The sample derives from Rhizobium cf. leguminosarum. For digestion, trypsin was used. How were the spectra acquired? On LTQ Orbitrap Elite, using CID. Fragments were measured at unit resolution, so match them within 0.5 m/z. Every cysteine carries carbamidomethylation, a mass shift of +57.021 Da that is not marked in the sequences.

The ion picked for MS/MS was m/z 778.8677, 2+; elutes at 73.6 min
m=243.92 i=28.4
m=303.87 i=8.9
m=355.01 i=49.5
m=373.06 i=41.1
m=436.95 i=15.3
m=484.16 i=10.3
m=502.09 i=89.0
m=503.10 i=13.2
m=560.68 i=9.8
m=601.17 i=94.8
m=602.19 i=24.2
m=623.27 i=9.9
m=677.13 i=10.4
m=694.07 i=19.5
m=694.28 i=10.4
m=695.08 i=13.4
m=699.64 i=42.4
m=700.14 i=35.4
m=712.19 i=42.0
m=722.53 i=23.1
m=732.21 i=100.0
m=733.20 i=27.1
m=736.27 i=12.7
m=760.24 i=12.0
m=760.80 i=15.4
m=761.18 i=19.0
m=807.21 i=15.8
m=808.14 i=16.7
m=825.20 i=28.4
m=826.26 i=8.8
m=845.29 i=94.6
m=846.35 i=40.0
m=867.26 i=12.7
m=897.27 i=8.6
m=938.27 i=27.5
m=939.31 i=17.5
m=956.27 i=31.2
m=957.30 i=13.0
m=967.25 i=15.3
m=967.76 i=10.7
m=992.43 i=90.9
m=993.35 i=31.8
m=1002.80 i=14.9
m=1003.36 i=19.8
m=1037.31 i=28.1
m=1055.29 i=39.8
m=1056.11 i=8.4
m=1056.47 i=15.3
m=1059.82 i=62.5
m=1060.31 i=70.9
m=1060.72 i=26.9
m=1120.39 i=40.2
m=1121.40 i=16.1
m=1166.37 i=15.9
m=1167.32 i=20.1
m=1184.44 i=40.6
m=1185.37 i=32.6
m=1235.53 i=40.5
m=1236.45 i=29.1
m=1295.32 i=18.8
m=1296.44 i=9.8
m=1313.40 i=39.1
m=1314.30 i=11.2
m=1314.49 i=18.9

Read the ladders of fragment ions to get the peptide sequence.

At charge 2+, a precursor m/z of 778.8677 gives a neutral mass of 1555.721 Da.

In the y series, reading runs from the C-terminus and begins at water plus a proton (19.018):
y2 243.92: +224.90 = a gap (could be K/Q + P, in either order)
y3 373.06: +129.14 = E
y4 502.09: +129.03 = E
y5 601.17: +99.08 = V
y6 732.21: +131.04 = M
y7 845.29: +113.08 = L/I
y8 992.43: +147.14 = F
y9 1120.39: +127.96 = K/Q
y10 1235.53: +115.14 = D
Final y -> MH+: 321.20 = a gap, left open

b series | from N-terminus | start H+ (1.007):
b? 436.95: +435.94 = a gap, left open
b? 712.19: +275.24 = a gap (could be C(+57.02) + D, or F + K/Q, or K/Q + M(+15.99), in either order)
b? 825.20: +113.01 = L/I
b? 956.27: +131.07 = M
b? 1055.29: +99.02 = V
b? 1184.44: +129.15 = E
b? 1313.40: +128.96 = E
Taking water and the last b ion from MH+ leaves 225.32 = a gap (could be K/Q + P, in either order)

Partial sequence: [321.20 Da]D(K/Q)FLMVEE[224.90 Da]. L stands for leucine or isoleucine, which have the same mass.

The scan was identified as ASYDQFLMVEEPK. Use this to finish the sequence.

The gap of 321.20 is ASY, calculated 321.132.
The gap of 224.90 is PK, calculated 225.148.
Peptide mass: 1555.723 Da (calculated).

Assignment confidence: near certain, 99%
Peak labels:
243.92 → y2
373.06 → y3
502.09 → y4
601.17 → y5
732.21 → y6
845.29 → y7
992.43 → y8
1120.39 → y9
560.68 → y9++
1235.53 → y10
699.64 → y11++
436.95 → b4
712.19 → b6
825.20 → b7
956.27 → b8
1055.29 → b9
1184.44 → b10
1313.40 → b11
355.01 → y3-H2O
484.16 → y4-H2O
694.07 → b6-H2O
807.21 → b7-H2O
808.14 → b7-NH3
938.27 → b8-H2O
1037.31 → b9-H2O
1166.37 → b10-H2O
1167.32 → b10-NH3
1295.32 → b11-H2O
503.10 → y4 iso1
602.19 → y5 iso1
733.20 → y6 iso1
826.26 → b7 iso1
846.35 → y7 iso1
939.31 → b8-H2O iso1
957.30 → b8 iso1
993.35 → y8 iso1
1056.11 → b9 iso1
1121.40 → y9 iso1
1185.37 → b10 iso1
1236.45 → y10 iso1
1314.30 → b11 iso1